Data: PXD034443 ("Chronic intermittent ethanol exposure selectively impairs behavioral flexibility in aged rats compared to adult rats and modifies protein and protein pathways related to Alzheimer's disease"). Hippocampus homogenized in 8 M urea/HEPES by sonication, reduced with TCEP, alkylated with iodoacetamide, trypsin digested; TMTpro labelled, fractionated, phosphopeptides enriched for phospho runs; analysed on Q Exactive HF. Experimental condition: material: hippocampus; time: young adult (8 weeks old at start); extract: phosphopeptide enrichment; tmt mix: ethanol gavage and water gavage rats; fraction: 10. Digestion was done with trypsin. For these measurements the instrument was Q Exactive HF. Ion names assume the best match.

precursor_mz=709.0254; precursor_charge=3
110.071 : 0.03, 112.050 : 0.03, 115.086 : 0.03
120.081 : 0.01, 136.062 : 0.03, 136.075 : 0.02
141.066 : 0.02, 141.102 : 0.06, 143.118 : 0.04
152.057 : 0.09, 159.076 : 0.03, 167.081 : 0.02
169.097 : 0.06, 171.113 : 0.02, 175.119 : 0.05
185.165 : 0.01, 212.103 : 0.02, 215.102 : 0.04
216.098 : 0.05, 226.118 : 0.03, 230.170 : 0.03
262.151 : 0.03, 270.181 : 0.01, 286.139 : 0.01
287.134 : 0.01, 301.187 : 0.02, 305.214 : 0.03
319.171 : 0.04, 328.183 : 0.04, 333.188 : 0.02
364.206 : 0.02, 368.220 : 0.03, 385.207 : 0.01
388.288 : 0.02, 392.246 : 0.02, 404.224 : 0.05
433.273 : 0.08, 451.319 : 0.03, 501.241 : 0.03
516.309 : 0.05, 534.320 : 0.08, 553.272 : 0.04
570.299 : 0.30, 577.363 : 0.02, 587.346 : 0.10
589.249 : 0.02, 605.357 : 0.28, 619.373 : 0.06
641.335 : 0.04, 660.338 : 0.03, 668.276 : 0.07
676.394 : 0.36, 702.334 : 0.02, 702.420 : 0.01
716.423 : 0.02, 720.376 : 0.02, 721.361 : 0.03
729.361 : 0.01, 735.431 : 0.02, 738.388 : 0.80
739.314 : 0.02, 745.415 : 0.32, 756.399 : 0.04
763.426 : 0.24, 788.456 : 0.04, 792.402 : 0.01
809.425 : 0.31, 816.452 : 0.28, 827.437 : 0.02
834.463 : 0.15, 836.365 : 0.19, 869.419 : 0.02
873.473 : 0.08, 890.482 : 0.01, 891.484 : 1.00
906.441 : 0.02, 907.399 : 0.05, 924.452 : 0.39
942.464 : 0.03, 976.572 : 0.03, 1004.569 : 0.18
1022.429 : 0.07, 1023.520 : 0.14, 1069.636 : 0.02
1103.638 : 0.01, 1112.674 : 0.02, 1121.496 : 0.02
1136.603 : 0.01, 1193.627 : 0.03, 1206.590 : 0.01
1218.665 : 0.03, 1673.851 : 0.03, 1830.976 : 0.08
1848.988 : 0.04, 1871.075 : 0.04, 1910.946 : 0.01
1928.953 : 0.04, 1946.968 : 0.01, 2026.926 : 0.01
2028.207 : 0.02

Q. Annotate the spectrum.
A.
141.066,int(AS-H2O)
141.102,int(AP-CO)
143.118,int(GL-CO)
159.076,int(AS)
169.097,int(AP)
171.113,int(GL)
175.119,y1
215.102,int(VD)
216.098,int(SAG)
262.151,y2
270.181,int(GLV)
286.139,int(VDA)
287.134,int(ASAG)
305.214,intact tag
333.188,y3
385.207,int(GLVD)
404.224,y4
433.273,b1
516.309,b2-H2O
534.320,b2
570.299,y6-H3PO4
577.363,a3
587.346,b3-H2O
605.357,b3
641.335,y7-H3PO4
668.276,y6
676.394,b4
735.431,a5
738.388,y8-H3PO4
739.314,y7
745.415,b5-H2O
763.426,b5
809.425,y9-H3PO4
816.452,b6-H2O
834.463,b6
836.365,y8
873.473,b7-H2O
891.484,b7
907.399,y9
924.452,y10-H3PO4
976.572,a8
1004.569,b8
1022.429,y10
1023.520,y11-H3PO4
1103.638,b9
1121.496,y11
1136.603,y12-H3PO4
1193.627,y13-H3PO4
1218.665,b10

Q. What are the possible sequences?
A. (tmtpro)-QTAASAGLVDAPAPS(ph)AASR
Estimated confidence: firm, 99%

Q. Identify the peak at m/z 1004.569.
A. m/z 1004.569 is due to b8, that is, the first 8 residues (QTAASAGL), charge 1+.

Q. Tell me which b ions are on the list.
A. b1, b2, b3, b4, b5, b6, b7, b8, b9 and b10.

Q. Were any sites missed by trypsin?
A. No missed cleavages.